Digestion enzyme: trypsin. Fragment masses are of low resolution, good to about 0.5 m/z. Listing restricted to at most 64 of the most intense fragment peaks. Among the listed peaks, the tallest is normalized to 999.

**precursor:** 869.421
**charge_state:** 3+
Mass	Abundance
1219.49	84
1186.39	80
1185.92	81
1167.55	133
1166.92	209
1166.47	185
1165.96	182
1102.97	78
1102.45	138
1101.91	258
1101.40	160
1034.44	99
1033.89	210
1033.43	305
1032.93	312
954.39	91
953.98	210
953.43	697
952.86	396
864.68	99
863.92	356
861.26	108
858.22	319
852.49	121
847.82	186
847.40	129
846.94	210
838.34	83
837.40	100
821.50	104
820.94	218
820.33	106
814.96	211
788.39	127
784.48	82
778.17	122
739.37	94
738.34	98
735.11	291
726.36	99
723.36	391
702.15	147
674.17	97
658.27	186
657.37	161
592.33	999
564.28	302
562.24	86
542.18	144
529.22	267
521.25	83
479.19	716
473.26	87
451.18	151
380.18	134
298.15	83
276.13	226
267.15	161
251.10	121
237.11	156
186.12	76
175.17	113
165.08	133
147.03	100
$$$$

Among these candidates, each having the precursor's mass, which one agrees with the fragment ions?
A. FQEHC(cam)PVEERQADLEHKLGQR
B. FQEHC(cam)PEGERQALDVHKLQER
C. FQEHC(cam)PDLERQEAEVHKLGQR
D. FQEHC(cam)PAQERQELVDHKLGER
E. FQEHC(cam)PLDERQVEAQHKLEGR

C, i.e. FQEHC(cam)PDLERQEAEVHKLGQR.

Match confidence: firm
Peak assignments: y1+ at 175.17; y4++ at 237.11; b2+ at 276.13; y4+ at 473.26; b4+ at 542.18; b5+ at 702.15; y12++ at 726.36; y6+ at 738.34; b13++ at 820.94; y7+ at 837.40; y14++ at 846.94; y16++ at 953.43; y17++ at 1032.93; y18++ at 1101.91; y19++ at 1165.96